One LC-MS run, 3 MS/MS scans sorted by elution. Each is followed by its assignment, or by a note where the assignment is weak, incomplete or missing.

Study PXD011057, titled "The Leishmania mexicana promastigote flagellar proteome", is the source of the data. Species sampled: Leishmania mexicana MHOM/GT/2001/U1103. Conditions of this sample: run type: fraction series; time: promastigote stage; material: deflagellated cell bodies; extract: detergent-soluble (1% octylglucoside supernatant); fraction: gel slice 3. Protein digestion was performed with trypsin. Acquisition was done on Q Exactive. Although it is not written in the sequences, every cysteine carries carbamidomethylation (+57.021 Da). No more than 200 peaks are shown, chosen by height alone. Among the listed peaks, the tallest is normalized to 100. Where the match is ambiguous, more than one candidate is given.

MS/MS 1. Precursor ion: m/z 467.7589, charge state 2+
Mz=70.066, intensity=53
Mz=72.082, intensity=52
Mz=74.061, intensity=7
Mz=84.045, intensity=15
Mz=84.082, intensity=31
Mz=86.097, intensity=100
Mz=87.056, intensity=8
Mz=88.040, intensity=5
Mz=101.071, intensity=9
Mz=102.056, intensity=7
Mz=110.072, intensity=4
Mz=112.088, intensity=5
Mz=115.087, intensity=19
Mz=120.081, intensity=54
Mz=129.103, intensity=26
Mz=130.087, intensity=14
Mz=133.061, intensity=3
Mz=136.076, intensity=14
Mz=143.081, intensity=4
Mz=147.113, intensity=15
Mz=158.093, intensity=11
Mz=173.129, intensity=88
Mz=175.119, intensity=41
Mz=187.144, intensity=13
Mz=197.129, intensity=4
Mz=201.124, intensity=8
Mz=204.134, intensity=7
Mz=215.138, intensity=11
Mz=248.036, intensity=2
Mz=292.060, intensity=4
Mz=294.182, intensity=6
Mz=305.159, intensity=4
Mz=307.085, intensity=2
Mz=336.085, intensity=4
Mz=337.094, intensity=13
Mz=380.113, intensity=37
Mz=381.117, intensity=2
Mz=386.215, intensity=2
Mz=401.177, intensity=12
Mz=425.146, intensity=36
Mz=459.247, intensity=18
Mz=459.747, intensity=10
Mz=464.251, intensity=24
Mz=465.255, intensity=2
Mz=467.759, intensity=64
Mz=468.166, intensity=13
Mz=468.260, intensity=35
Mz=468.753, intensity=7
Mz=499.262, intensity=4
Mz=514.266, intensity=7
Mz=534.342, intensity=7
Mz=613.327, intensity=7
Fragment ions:
m/z 175.12: y1 +R
m/z 534.34: y4 +LVF
m/z 401.18: b3 +RED
m/z 514.27: b4 +L
m/z 613.33: b5 +V
m/z 158.09: y1-NH3
m/z 305.16: y2-NH3
m/z 459.25: precursor-NH3^2
m/z 467.76: precursor^2
m/z 72.08: imm V
m/z 84.05: imm E-H2O
m/z 86.10: imm L/I
m/z 88.04: imm D
m/z 102.06: imm E
m/z 112.09: imm R-NH3
m/z 120.08: imm F
m/z 459.75: precursor-NH3^2 13C
m/z 468.26: precursor^2 13C
Top candidate: REDLVFR [25%]
Neutral mass: 933.503 Da

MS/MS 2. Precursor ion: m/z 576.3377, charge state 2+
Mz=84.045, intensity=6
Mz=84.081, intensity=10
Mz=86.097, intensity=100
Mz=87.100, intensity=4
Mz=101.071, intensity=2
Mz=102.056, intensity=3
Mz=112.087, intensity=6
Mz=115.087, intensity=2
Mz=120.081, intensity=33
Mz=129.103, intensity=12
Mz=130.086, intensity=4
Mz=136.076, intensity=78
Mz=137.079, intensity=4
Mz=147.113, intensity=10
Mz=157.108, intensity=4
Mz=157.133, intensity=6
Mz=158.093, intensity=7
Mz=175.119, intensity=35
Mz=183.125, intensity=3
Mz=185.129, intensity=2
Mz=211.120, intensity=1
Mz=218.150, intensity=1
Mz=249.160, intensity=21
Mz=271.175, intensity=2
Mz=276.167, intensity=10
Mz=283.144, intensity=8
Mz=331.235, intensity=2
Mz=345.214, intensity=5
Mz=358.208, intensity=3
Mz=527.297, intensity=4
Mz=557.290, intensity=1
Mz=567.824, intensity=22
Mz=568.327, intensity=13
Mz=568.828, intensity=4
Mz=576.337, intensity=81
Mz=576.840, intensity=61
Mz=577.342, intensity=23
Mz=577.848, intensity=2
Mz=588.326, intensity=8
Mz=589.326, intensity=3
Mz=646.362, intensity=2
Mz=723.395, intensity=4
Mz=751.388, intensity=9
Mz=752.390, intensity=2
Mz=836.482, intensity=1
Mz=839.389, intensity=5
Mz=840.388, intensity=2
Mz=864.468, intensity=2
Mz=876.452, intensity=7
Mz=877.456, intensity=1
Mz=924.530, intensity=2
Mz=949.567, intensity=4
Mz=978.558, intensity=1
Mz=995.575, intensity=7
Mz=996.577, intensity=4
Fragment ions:
m/z 175.12: y1 +R
m/z 924.53: y7
m/z 995.58: y8 +A
m/z 588.33: b5
m/z 751.39: b6 +Y
m/z 864.47: b7 +I
m/z 157.11: y1-H2O
m/z 158.09: y1-NH3
m/z 271.18: y2-NH3
m/z 211.12: b2-NH3
m/z 723.40: a6
m/z 836.48: a7
m/z 567.82: precursor-NH3^2
m/z 576.34: precursor^2
m/z 86.10: imm L/I
m/z 112.09: imm R-NH3
m/z 120.08: imm F
m/z 136.08: imm Y
m/z 87.10: imm L/I 13C
m/z 137.08: imm Y 13C
m/z 568.33: precursor-NH3^2 13C
m/z 568.83: precursor-NH3^2 13C2
m/z 576.84: precursor^2 13C
m/z 577.34: precursor^2 13C2
m/z 577.85: precursor^2 13C3
m/z 589.33: b5 13C
m/z 752.39: b6 13C
m/z 996.58: y8 13C
Top candidate: RAFVNYILR [95%]
Molecular formula: C54H86N16O12
Precursor error: -0.2 ppm
Protein's organism: Leishmania mexicana
Neutral mass: 1150.661 Da

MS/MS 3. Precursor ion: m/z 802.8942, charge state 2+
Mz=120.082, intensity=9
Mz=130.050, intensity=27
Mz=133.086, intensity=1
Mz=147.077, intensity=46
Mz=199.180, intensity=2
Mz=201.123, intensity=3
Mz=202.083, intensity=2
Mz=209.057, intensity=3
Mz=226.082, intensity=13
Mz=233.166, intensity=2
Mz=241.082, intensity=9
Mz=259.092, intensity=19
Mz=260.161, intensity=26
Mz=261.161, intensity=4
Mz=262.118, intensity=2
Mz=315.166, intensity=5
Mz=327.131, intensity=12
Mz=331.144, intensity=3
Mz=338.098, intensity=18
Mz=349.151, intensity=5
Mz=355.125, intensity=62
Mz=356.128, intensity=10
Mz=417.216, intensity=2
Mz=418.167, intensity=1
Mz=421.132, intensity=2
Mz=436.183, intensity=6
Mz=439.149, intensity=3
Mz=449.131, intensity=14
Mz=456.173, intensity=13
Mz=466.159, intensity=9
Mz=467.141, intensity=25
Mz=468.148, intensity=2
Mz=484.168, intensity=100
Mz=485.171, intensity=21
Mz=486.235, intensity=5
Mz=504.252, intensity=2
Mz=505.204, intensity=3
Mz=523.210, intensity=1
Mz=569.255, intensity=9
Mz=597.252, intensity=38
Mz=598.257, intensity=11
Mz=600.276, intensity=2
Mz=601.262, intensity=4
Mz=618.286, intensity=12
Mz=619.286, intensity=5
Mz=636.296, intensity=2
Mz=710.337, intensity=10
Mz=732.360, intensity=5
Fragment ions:
m/z 147.08: y1 +Q
m/z 260.16: y2 +L
m/z 226.08: b2 +(pyro)-QN
m/z 355.13: b3 +E
m/z 484.17: b4 +E
m/z 597.25: b5 +I
m/z 710.34: b6 +I
m/z 130.05: y1-NH3
m/z 209.06: b2-NH3
m/z 338.10: b3-NH3
m/z 466.16: b4-H2O
m/z 467.14: b4-NH3
m/z 327.13: a3
m/z 456.17: a4
m/z 569.26: a5
m/z 201.12: int(IS)
m/z 202.08: int(NS)
m/z 241.08: int(EE-H2O)
m/z 259.09: int(EE)
m/z 262.12: int(FN)
m/z 315.17: int(NSL)
m/z 349.15: int(SFN)
m/z 436.18: int(SSFN)
m/z 120.08: imm F
m/z 356.13: b3 13C
m/z 468.15: b4-NH3 13C
m/z 485.17: b4 13C
m/z 598.26: b5 13C
Top candidate: (pyro)-QNEEIISSFNSLLQ [95%]
Molecular formula: C70H109N17O26
Precursor error: +0.5 ppm
Protein's organism: Leishmania mexicana
Neutral mass: 1603.774 Da